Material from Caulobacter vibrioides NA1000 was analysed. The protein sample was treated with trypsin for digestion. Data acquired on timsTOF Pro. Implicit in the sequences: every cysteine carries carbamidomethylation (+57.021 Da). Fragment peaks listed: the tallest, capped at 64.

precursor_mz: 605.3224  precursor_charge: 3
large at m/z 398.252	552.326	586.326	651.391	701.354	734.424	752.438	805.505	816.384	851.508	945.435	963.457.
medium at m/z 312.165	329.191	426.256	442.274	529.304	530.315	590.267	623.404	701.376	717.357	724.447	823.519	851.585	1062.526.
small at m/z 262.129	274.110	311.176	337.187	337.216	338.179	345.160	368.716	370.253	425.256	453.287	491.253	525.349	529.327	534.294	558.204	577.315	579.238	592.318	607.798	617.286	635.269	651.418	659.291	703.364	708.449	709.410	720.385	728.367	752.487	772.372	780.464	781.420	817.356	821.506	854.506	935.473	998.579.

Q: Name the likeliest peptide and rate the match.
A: RVAAPGVTVFDDGSIPGR, almost certain, 99%

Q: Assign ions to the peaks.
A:
329.191 → y3+
442.274 → y4+
529.304 → y5+
586.326 → y6+
701.354 → y7+
816.384 → y8+
963.457 → y9+
1062.526 → y10+
398.252 → b4+
552.326 → b6+
651.391 → b7+
752.438 → b8+
851.508 → b9+
426.256 → b9++
998.579 → b10+
312.165 → y3-NH3+
425.256 → y4-NH3+
945.435 → y9-H2O+
734.424 → b8-H2O+
370.253 → a4+
724.447 → a8+

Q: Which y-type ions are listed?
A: y3, y4, y5, y6, y7, y8, y9 and y10.

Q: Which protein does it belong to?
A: Zn-dependent protease TldD (CCNA_03522, A0A0H3CDI5), residues 284 to 301.

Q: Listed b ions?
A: b4, b6, b7, b8, b9 and b10.